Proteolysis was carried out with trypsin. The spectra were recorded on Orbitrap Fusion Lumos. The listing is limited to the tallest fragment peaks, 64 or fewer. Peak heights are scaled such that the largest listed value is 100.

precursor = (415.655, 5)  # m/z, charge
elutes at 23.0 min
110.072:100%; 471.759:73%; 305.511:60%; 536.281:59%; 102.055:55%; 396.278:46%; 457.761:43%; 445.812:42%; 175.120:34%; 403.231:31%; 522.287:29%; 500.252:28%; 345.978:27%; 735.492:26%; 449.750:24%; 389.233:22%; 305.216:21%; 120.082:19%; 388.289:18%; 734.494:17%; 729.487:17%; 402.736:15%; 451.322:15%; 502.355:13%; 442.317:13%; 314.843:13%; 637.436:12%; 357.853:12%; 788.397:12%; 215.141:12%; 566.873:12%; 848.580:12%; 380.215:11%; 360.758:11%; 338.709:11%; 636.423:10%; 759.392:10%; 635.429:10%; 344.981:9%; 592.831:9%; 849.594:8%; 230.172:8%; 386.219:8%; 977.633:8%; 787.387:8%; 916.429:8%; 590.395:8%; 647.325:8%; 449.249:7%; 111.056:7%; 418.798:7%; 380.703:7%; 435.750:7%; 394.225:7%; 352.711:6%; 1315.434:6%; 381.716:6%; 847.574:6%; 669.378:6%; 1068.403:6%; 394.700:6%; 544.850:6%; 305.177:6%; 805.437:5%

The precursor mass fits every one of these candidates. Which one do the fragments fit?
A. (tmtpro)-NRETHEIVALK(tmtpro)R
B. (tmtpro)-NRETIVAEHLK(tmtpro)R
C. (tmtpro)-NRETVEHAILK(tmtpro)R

Choice A, (tmtpro)-NRETHEIVALK(tmtpro)R. The b and y ions that match come to 13 for A, 5 for B and 5 for C.

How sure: 99%
Fragment annotation: imm(H) at 110.072, b5++ at 471.759, b6++ at 536.281, imm(E) at 102.055, y4++ at 396.278, y5++ at 445.812, y1+ at 175.120, b4++ at 403.231, whole tag at 305.216, y6++ at 502.355, b5+++ at 314.843, b6+++ at 357.853, y7++ at 566.873, y3++ at 360.758, b7++ at 592.831, y2-NH3+ at 590.395, b4-H2O++ at 394.225, b3++ at 352.711